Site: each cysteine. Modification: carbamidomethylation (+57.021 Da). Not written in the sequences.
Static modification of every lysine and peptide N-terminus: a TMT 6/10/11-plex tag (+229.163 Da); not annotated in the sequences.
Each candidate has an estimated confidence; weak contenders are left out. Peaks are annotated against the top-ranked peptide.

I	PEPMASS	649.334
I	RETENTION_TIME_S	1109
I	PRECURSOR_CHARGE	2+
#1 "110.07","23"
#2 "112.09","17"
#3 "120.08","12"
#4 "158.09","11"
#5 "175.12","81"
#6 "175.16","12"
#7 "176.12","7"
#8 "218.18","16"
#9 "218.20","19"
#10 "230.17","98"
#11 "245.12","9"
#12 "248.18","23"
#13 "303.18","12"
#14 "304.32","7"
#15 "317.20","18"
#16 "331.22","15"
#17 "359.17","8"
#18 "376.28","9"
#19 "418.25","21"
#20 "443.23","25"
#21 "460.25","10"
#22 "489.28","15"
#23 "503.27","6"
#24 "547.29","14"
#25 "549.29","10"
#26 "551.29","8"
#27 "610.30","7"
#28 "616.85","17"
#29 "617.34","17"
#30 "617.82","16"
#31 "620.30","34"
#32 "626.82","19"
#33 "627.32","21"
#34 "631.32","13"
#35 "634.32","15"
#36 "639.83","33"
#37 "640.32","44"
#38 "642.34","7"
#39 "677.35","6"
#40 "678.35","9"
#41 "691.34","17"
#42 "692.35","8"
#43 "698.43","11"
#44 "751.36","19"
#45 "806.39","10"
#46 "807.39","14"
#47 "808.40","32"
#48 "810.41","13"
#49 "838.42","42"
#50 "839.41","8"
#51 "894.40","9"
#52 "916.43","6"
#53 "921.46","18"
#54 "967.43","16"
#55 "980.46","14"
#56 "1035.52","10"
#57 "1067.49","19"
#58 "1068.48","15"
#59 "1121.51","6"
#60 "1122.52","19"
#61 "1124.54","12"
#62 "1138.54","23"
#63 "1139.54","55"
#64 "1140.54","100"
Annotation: [(112.09, "Imm-R-NH3"), (120.08, "Imm-F"), (158.09, "y1-NH3"), (175.12, "y1"), (230.17, "whole tag"), (331.22, "b1"), (418.25, "b2"), (443.23, "y4-NH3"), (460.25, "y4"), (547.29, "b3"), (634.32, "b4"), (640.32, "precursor-H2O^2+"), (691.34, "b5"), (751.36, "y7"), (838.42, "b6"), (967.43, "y9")]
Peptide call: TSESGFPSTR - confident
PTMs: only the fixed ones
Chemical formula: C52[13C]4H89N14[15N]O20
Monoisotopic mass: 1296.6513 Da
Backbone bonds with an ion: 7 of 9
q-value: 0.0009
Protein match: Coagulation factor XI (F11, A0A0G2K4I9)
Observed mass: 1296.653 Da
Likely interfering peptide: STMQELNSR (2+), giving y4 489.28, b3 549.29, b4 677.35, b5 806.39

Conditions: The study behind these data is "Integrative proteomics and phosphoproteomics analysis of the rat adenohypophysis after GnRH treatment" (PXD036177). Species of origin: Rattus norvegicus. Experimental condition: material: adenohypophysis; multiplexed conditions: negative control and GnRH (gonadorelin) treated. The enzyme used for digestion was trypsin. Instrument: Q Exactive HF; fragmentation: HCD.